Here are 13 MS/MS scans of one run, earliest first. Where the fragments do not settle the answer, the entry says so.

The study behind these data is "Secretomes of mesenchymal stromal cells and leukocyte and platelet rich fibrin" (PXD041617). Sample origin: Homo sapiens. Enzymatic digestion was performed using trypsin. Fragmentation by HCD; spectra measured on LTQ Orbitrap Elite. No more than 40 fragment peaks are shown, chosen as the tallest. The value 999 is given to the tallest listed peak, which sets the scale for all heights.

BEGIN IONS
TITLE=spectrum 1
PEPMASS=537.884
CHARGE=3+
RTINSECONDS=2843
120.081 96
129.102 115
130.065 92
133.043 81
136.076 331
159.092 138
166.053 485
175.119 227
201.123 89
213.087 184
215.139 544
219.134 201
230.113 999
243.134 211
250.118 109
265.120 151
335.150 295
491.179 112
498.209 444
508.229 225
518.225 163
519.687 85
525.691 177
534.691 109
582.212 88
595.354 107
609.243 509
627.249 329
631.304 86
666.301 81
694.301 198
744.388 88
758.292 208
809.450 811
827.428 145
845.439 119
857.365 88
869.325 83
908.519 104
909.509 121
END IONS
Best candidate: unknown
Precursor neutral mass: 1610.630 Da

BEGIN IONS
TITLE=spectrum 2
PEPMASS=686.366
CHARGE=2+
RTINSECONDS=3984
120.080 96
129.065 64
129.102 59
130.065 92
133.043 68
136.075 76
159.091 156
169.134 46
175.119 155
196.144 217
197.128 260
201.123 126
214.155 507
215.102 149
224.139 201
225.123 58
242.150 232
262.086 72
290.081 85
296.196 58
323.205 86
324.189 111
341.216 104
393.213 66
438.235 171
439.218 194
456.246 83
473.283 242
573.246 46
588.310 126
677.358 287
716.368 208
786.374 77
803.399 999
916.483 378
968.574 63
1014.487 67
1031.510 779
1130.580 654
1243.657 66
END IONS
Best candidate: QLVDISQDNALR (0.99)
PTMs: none
Elemental formula: C57H98N18O21
Theoretical neutral mass: 1370.7154 Da
Bond coverage: 9 of 11
Protein match: SH3 domain-binding glutamic acid-rich-like protein 3 (SH3BGRL3, Q9H299)
Residues: 36-47
Taxon: Homo sapiens
Precursor neutral mass: 1370.717 Da
Annotated peaks: y7 = 803.399, y9 = 1031.510, y10 = 1130.580, a2 = 214.155, y8 = 916.483, precursor-H2O²⁺ = 677.358, y4 = 473.283, b2 = 242.150, y6 = 716.368, b2-H2O = 224.139, b4-NH3 = 439.218, b4-H2O = 438.235, y1 = 175.119, internal VD = 215.102, internal IS = 201.123, y5 = 588.310, b3-NH3 = 324.189, b3 = 341.216, b3-H2O = 323.205, b4 = 456.246, y7-NH3 = 786.374, y9-NH3 = 1014.487, y11 = 1243.657, b2-NH3 = 225.123

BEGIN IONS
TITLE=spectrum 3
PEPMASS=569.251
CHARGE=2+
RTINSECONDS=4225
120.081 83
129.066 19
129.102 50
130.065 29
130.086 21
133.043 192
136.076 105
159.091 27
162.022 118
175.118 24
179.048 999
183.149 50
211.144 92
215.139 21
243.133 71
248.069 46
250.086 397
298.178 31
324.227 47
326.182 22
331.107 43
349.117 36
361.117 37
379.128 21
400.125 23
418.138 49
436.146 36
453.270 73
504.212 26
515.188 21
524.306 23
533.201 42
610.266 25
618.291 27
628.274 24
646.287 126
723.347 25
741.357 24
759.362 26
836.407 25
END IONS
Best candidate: C(cam)STSPLLEAC(cam) (0.99)
PTMs: carbamidomethylation on C1 and carbamidomethylation on C10
Elemental formula: C45H76N12O18S2
Theoretical neutral mass: 1136.4842 Da
Bond coverage: 8 of 9
Protein match: Lactotransferrin (LTF, P02788)
Residues: 696-705
Taxon: Homo sapiens
Precursor neutral mass: 1136.487 Da
Annotated peaks: y1 = 179.048, y2 = 250.086, a1 = 133.043, b6 = 646.287, internal PL = 211.144, internal PLLE = 453.270, internal LE = 243.133, internal PL-CO = 183.149, b4-H2O = 418.138, internal PLL = 324.227, b2 = 248.069, b3-H2O = 331.107, b5 = 533.201, y3-H2O = 361.117, b3 = 349.117, b4 = 436.146, internal SPL = 298.178, a6 = 618.291, b7 = 759.362, b6-H2O = 628.274, b7-H2O = 741.357, internal PLLEA = 524.306, y3 = 379.128, b5-H2O = 515.188, internal LE-CO = 215.139

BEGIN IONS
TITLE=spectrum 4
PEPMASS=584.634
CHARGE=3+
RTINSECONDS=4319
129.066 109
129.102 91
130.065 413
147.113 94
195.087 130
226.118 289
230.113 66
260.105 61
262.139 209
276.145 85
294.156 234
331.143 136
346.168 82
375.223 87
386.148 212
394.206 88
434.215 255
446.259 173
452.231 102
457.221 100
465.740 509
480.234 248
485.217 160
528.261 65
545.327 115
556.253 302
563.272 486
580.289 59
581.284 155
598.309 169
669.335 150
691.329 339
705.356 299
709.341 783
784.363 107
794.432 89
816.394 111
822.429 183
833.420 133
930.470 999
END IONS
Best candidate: HGVWTQLPQC(cam)VAIDK (0.99)
PTMs: carbamidomethylation on C10
Elemental formula: C78H122N22O22S
Theoretical neutral mass: 1750.8825 Da
Bond coverage: 13 of 14
Protein match: Complement factor H (CFH, P08603)
Residues: 735-749
Taxon: Homo sapiens
Precursor neutral mass: 1750.880 Da
Annotated peaks: y8 = 930.470, b6 = 709.341, y8²⁺ = 465.740, b5-H2O = 563.272, b6-H2O = 691.329, internal PQC(cam)VA = 556.253, y6 = 705.356, internal PQ = 226.118, b4 = 480.234, b3 = 294.156, internal PQC(cam) = 386.148, y2 = 262.139, b7 = 822.429, y4 = 446.259, internal PQC(cam)V = 485.217, b5 = 581.284, internal PQC(cam)VAI = 669.335, internal C(cam)VA = 331.143, y7 = 833.420, b2 = 195.087, y5 = 545.327, y7-NH3 = 816.394, y8-NH3²⁺ = 457.221, y1 = 147.113, y1-H2O = 129.102, a7 = 794.432, y3 = 375.223, b3-H2O = 276.145, b6-H2O²⁺ = 346.168, internal TQ = 230.113, internal C(cam)V = 260.105

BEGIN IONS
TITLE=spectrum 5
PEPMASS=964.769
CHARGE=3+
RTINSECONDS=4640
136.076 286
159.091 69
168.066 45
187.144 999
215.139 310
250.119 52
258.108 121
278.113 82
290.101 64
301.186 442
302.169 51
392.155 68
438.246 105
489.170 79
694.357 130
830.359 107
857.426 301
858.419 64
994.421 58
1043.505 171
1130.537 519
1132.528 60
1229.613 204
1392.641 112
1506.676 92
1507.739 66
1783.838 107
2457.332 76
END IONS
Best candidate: TISC(cam)TGTSSDVGGYNYVSWYQQHPGK (0.90)
PTMs: carbamidomethylation on C4
Elemental formula: C126H182N34O43S
Theoretical neutral mass: 2891.2821 Da
Bond coverage: 10 of 25
Precursor neutral mass: 2891.285 Da
Annotated peaks: a2 = 187.144, y9 = 1130.537, y3 = 301.186, b2 = 215.139, y7 = 857.426, imm. Y = 136.076, y10 = 1229.613, y8 = 1043.505, y6 = 694.357, y15 = 1783.838, y4 = 438.246, internal YN = 278.113, imm. W = 159.091, internal GGYN = 392.155, internal YN-CO = 250.119, b3 = 302.169

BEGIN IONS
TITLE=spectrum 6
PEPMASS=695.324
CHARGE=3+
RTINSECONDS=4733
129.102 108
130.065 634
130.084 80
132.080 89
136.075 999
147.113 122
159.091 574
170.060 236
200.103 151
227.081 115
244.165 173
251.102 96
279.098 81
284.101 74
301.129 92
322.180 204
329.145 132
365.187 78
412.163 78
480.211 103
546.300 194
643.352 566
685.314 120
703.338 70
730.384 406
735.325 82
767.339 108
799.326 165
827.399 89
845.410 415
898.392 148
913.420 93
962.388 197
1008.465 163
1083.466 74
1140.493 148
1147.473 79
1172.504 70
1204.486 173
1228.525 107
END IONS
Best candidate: AQELNELDYYDSPSVNAR (0.99)
PTMs: none
Elemental formula: C89H134N24O34
Theoretical neutral mass: 2082.9494 Da
Bond coverage: 9 of 17
Protein match: Alpha-actinin-1 (ACTN1, P12814)
Residues: 458-475
Taxon: Homo sapiens
Precursor neutral mass: 2082.950 Da
Annotated peaks: imm. Y = 136.075, y6 = 643.352, y8 = 845.410, y7 = 730.384, y6²⁺ = 322.180, y5 = 546.300, y9 = 1008.465, b2 = 200.103, b3 = 329.145, b6 = 685.314, internal DY-CO = 251.102, b8 = 913.420, y8-H2O = 827.399, internal DY = 279.098

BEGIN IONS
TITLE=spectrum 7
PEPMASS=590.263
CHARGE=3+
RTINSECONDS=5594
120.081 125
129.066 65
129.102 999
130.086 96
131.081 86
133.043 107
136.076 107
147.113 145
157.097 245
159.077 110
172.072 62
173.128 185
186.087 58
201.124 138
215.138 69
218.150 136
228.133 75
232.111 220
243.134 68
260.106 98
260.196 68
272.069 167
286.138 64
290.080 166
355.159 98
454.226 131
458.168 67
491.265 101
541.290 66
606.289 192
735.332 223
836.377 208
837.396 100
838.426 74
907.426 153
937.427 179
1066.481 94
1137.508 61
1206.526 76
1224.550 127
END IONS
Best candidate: (carb)-IEC(cam)VSAETTEDC(cam)IAK (0.85)
PTMs: carbamylation on the N-terminus, carbamidomethylation on C3 and carbamidomethylation on C12
Elemental formula: C70H117N19O30S2
Theoretical neutral mass: 1767.7655 Da
Bond coverage: 12 of 14
Protein match: Serotransferrin (TF, P02787)
Residues: 385-399
Taxon: Homo sapiens
Precursor neutral mass: 1767.767 Da
Annotated peaks: a1 = 129.102, b1 = 157.097, y6 = 735.332, internal C(cam)V-CO = 232.111, y7 = 836.377, y5 = 606.289, y8 = 937.427, internal EC(cam)-H2O = 272.069, internal EC(cam) = 290.080, y1 = 147.113, y2-NH3 = 201.124, y2 = 218.150, y11 = 1224.550, internal SA = 159.077, imm. C(cam) = 133.043, y4 = 491.265, internal C(cam)V = 260.106, y1-NH3 = 130.086, y9 = 1066.481, internal SA-CO = 131.081, y11-H2O = 1206.526, b2 = 286.138, y10 = 1137.508

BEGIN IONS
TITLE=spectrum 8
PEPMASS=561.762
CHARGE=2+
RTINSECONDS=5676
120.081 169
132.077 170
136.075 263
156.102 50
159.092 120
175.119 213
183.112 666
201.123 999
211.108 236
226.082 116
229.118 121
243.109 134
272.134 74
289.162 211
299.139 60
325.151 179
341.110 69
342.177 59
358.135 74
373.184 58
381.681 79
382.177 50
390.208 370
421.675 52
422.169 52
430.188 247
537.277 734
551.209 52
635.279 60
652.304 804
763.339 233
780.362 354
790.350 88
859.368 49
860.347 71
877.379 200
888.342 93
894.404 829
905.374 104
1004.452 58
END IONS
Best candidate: EVNQDFTNR (0.99)
PTMs: none
Elemental formula: C46H71N15O18
Theoretical neutral mass: 1121.5102 Da
Bond coverage: 7 of 8
Protein match: Fibrinogen alpha chain (FGA, P02671)
Residues: 76-84
Taxon: Homo sapiens
Precursor neutral mass: 1121.509 Da
Annotated peaks: a2 = 201.123, y7 = 894.404, y5 = 652.304, y4 = 537.277, y3 = 390.208, y6 = 780.362, b2-H2O = 211.108, y6-NH3 = 763.339, y1 = 175.119, y2 = 289.162, y7-NH3 = 877.379, b3-H2O = 325.151, imm. F = 120.081, internal NQ = 243.109, b2 = 229.118, y6-H2O²⁺ = 381.681, internal NQD = 358.135, y2-NH3 = 272.134, y5-NH3 = 635.279, internal VNQ = 342.177, y3-NH3 = 373.184

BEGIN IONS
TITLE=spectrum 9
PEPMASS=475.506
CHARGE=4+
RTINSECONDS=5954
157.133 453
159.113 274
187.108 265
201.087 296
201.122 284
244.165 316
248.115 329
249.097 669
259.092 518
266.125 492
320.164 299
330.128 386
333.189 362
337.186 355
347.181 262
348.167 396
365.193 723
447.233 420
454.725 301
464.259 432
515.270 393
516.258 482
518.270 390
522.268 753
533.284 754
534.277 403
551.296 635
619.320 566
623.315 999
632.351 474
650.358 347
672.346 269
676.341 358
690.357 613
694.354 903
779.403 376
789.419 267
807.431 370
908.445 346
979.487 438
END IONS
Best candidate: QHVVSVEEALLATGQW(kyn)K (0.80)
Precursor neutral mass: 1897.995 Da
Annotated peaks: y5 = 623.315, y6 = 694.354, b5-H2O = 533.284, y4 = 522.268, b3 = 365.193, b2-NH3 = 249.097, b5 = 551.296, internal EE = 259.092, b2 = 266.125, b6-H2O = 632.351, b9 = 979.487, b4 = 464.259, b4-NH3 = 447.233, b5-NH3 = 534.277, b3-NH3 = 348.167, internal EEA = 330.128, b7 = 779.403, y7 = 807.431, y6-H2O = 676.341, y2 = 337.186, b6 = 650.358, b8 = 908.445, b2-H2O = 248.115, b8²⁺ = 454.725, y2-NH3 = 320.164, internal EA = 201.087, internal VS-CO = 159.113, y7-H2O = 789.419, internal VS = 187.108, b3-H2O = 347.181

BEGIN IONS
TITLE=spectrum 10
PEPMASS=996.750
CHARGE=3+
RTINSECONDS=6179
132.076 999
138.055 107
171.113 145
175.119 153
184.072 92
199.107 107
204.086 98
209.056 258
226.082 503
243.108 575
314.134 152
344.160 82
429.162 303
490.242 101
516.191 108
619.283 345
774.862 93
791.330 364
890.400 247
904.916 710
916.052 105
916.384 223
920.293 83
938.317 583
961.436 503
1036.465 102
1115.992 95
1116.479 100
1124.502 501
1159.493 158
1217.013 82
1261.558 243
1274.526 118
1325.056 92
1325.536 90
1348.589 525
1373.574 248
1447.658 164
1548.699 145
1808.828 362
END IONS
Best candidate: NQPTDDSC(cam)FDPYTVSHYAVGDEWER (0.99)
PTMs: carbamidomethylation on C8
Elemental formula: C129H178N34O47S
Theoretical neutral mass: 2987.2304 Da
Bond coverage: 17 of 24
Protein match: Fibronectin (FN1, P02751)
Residues: 2290-2314
Taxon: Homo sapiens
Precursor neutral mass: 2987.228 Da
Annotated peaks: y15²⁺ = 904.916, b2 = 243.108, y11 = 1348.589, y8 = 961.436, b2-NH3 = 226.082, y9 = 1124.502, y6 = 791.330, y15 = 1808.828, y4 = 619.283, internal PTDD = 429.162, y23²⁺ = 1373.574, y7 = 890.400, y10 = 1261.558, y23³⁺ 13C = 916.384, y12 = 1447.658, y19²⁺ = 1159.493, y1 = 175.119, internal PTD = 314.134, internal AV = 171.113, y13 = 1548.699, y21²⁺ = 1274.526, internal PTDDS = 516.191, internal PT = 199.107, y23³⁺ = 916.052, y3 = 490.242, y13²⁺ = 774.862, y22²⁺ = 1325.056, y20²⁺ = 1217.013

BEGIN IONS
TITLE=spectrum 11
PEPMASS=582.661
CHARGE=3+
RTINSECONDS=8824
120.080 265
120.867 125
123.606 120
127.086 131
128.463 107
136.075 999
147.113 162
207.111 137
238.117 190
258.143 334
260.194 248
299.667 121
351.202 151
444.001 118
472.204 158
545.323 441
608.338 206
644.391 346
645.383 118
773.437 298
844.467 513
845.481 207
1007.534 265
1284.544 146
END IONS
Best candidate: SGLLGPTLYAEVGDIIK (0.99)
PTMs: none
Elemental formula: C80H132N18O25
Theoretical neutral mass: 1744.9611 Da
Bond coverage: 8 of 16
Protein match: Coagulation factor V (F5, P12259)
Residues: 83-99
Taxon: Homo sapiens
Precursor neutral mass: 1744.961 Da
Annotated peaks: imm. Y = 136.075, y8 = 844.467, y5 = 545.323, y6 = 644.391, b3 = 258.143, y7 = 773.437, y9 = 1007.534, y2 = 260.194, b7-H2O = 608.338, y1 = 147.113

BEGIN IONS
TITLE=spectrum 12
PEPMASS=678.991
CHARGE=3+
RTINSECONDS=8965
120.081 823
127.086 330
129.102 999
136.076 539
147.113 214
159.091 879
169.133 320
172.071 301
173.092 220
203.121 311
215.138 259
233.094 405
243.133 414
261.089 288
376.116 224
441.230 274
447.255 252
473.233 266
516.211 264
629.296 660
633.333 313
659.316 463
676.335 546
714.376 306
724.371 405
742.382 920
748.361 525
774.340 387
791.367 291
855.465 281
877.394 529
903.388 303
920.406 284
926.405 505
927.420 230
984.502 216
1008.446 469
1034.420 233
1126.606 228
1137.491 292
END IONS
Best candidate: MGPTELLIEMEDWK(carb)GDK (0.45); else (carb)-MGPTELLIEMEDWKGDK (0.30)
The peaks do not settle the modification site.
Precursor neutral mass: 2033.951 Da
Annotated peaks, taking the likeliest candidate: y1-H2O = 129.102, b7 = 742.382, imm. W = 159.091, b6 = 629.296, y5 = 676.335, y5-NH3 = 659.316, internal EL = 243.133, internal EM-CO = 233.094, b7-H2O = 724.371, y6-NH3 = 774.340, y7-NH3 = 903.388, y6 = 791.367, internal EM = 261.089, y7 = 920.406, b8 = 855.465, internal PTEL = 441.230, y4-NH3 = 473.233, b5 = 516.211, internal EL-CO = 215.138, y8-NH3 = 1034.420, internal MED = 376.116, b9 = 984.502, y1 = 147.113

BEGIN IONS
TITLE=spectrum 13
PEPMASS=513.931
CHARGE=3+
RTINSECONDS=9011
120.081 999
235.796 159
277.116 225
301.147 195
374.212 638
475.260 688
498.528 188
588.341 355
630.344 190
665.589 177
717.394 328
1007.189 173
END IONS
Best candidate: NSVFDIFELTGAAR (0.90)
PTMs: none
Elemental formula: C69H106N18O22
Theoretical neutral mass: 1538.7729 Da
Bond coverage: 5 of 13
Protein match: Thrombospondin-1 (THBS1, P07996)
Residues: 28-41
Taxon: Homo sapiens
Precursor neutral mass: 1538.771 Da
Annotated peaks: imm. F = 120.081, y5 = 475.260, y4 = 374.212, y6 = 588.341, y7 = 717.394, internal FE = 277.116, b3 = 301.147